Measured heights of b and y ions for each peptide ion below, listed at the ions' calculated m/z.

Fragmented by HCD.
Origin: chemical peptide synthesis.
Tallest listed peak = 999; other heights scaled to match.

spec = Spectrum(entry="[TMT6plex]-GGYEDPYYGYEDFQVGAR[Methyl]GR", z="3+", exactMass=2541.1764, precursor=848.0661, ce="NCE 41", peaks=[(175.119,70,"y1"),(232.140,60,"y2"),(237.151,10,"y4^2"),(265.662,20,"y5^2"),(287.192,100,"b1"),(315.196,30,"y6^2"),(344.213,160,"b2"),(379.225,30,"y7^2"),(402.257,10,"y3"),(452.759,230,"y8^2"),(473.294,30,"y4"),(507.276,250,"b3"),(510.273,30,"y9^2"),(530.316,50,"y5"),(629.384,30,"y6"),(636.319,240,"b4"),(751.346,999,"b5"),(757.443,10,"y7"),(766.368,10,"y13^2"),(848.399,60,"b6"),(896.426,30,"y15^2"),(904.511,30,"y8"),(1011.462,80,"b7"),(1174.525,20,"b8"),(1231.547,10,"b9")])

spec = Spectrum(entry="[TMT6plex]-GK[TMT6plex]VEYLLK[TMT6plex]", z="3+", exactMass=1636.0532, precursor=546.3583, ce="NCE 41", peaks=[(287.192,110,"b1"),(322.728,160,"b2^2"),(372.263,140,"b3^2"),(376.276,739,"y1"),(436.784,999,"b4^2"),(489.360,589,"y2"),(518.316,679,"b5^2"),(574.858,539,"b6^2"),(602.444,310,"y3"),(631.400,170,"b7^2"),(644.450,80,"b2"),(675.942,40,"y7^2"),(743.518,50,"b3"),(765.507,280,"y4"),(872.561,170,"b4"),(894.550,180,"y5"),(993.618,180,"y6"),(1035.624,150,"b5"),(1148.708,100,"b6"),(1261.792,30,"b7")])

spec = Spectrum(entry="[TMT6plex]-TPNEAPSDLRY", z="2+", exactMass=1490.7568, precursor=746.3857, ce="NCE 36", peaks=[(182.081,40,"y1"),(331.218,400,"b1"),(338.182,40,"y2"),(451.266,999,"y3"),(542.314,70,"b3"),(566.293,20,"y4"),(655.849,150,"b10^2"),(671.356,300,"b4"),(742.393,320,"b5"),(750.378,140,"y6"),(821.415,180,"y7"),(839.446,20,"b6"),(926.478,30,"b7"),(950.458,50,"y8"),(1041.505,410,"b8"),(1064.501,50,"y9"),(1161.553,490,"y10")])

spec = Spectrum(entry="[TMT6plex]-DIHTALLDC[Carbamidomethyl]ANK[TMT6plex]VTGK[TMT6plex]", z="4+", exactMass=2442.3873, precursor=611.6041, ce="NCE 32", peaks=[(298.174,289,"b3^2"),(345.197,155,"b1"),(348.698,555,"b4^2"),(376.276,89,"y1"),(384.216,943,"b5^2"),(433.297,144,"y2"),(440.758,588,"b6^2"),(458.281,155,"b2"),(495.839,100,"y5^2"),(497.300,100,"b7^2"),(534.345,322,"y3"),(552.861,266,"y6^2"),(554.814,244,"b8^2"),(588.379,300,"y7^2"),(595.340,155,"b3"),(604.334,100,"b12^3"),(633.413,133,"y4"),(634.829,44,"b9^2"),(637.357,33,"b13^3"),(668.395,555,"y8^2"),(670.348,22,"b10^2"),(696.388,33,"b4"),(700.406,11,"y15^3"),(725.908,999,"y9^2"),(767.425,67,"b5"),(782.450,644,"y10^2"),(838.992,355,"y11^2"),(874.511,166,"y12^2"),(880.509,55,"b6"),(925.034,67,"y13^2"),(993.593,11,"b7"),(1108.620,11,"b8")])

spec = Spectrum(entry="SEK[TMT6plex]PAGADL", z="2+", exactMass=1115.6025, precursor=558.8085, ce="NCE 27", peaks=[(132.102,60,"y1"),(217.082,60,"b2"),(247.129,280,"y2"),(318.166,40,"y3"),(336.200,10,"b4^2"),(371.718,60,"b5^2"),(375.187,60,"y4"),(400.229,80,"b6^2"),(435.748,390,"b7^2"),(446.225,20,"y5"),(450.771,140,"y7^2"),(493.261,390,"b8^2"),(515.293,30,"y8^2"),(543.277,619,"y6"),(574.340,999,"b3"),(671.393,10,"b4"),(742.430,160,"b5"),(799.451,90,"b6"),(870.488,210,"b7"),(900.535,40,"y7"),(985.515,50,"b8")])

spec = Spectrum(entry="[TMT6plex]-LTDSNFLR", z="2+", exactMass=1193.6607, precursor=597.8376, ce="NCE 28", peaks=[(175.119,470,"y1"),(288.203,20,"y2"),(343.254,210,"b1"),(435.271,20,"y3"),(444.302,40,"b2"),(559.329,999,"b3"),(636.346,969,"y5"),(646.361,40,"b4"),(751.373,50,"y6"),(760.404,210,"b5"),(852.421,180,"y7"),(907.472,260,"b6"),(1020.556,180,"b7")])

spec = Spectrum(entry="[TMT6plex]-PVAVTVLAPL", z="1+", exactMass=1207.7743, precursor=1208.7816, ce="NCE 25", peaks=[(426.291,30,"b2"),(497.328,40,"b3"),(596.397,110,"b4"),(697.445,110,"b5"),(796.513,240,"b6"),(909.597,450,"b7"),(980.634,999,"b8")])

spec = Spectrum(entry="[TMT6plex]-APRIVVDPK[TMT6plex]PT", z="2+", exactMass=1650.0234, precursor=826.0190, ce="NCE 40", peaks=[(217.118,50,"y2"),(301.207,210,"b1"),(490.808,110,"b7^2"),(554.361,80,"b3"),(574.376,30,"y3"),(627.393,10,"y9^2"),(667.445,20,"b4"),(671.429,340,"y4"),(675.919,10,"y10^2"),(717.964,70,"b9^2"),(766.514,20,"b5"),(865.582,50,"b6"),(980.609,999,"b7")])

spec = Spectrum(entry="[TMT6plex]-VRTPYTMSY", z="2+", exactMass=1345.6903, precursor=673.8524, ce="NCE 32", peaks=[(182.081,360,"y1"),(269.113,669,"y2"),(329.239,50,"b1"),(400.154,70,"y3"),(423.755,160,"b5^2"),(474.279,539,"b6^2"),(485.340,100,"b2"),(501.201,30,"y4"),(539.799,749,"b7^2"),(583.315,999,"b8^2"),(586.387,50,"b3"),(761.317,80,"y6"),(846.503,200,"b5"),(862.365,50,"y7"),(947.551,360,"b6"),(1018.466,90,"y8"),(1078.592,380,"b7"),(1165.624,100,"b8")])

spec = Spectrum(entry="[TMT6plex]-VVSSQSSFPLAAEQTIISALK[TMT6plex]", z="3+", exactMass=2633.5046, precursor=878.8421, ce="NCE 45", peaks=[(329.239,500,"b1"),(376.276,999,"y1"),(428.307,500,"b2"),(489.360,500,"y2"),(515.339,330,"b3"),(560.397,360,"y3"),(602.371,340,"b4"),(647.429,689,"y4"),(730.430,390,"b5"),(760.513,380,"y5"),(817.462,430,"b6"),(873.597,70,"y6"),(904.494,599,"b7"),(1051.562,410,"b8")])

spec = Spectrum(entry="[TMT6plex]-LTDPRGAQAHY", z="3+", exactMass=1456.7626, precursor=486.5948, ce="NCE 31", peaks=[(182.081,20,"y1"),(319.140,60,"y2"),(343.254,30,"b1"),(444.302,30,"b2"),(450.228,539,"y8^2"),(534.804,20,"b8^2"),(559.329,999,"b3"),(570.322,30,"b9^2"),(646.294,20,"y6")])

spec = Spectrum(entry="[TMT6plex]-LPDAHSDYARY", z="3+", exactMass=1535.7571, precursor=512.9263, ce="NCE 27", peaks=[(182.081,40,"y1"),(343.254,120,"b1"),(382.219,150,"b5^2"),(409.219,30,"y3"),(425.735,80,"b6^2"),(456.204,150,"y7^2"),(491.723,440,"y8^2"),(555.334,999,"b3"),(572.283,180,"y4"),(597.762,50,"y10^2"),(626.371,599,"b4"),(687.310,180,"y5"),(774.342,739,"y6")])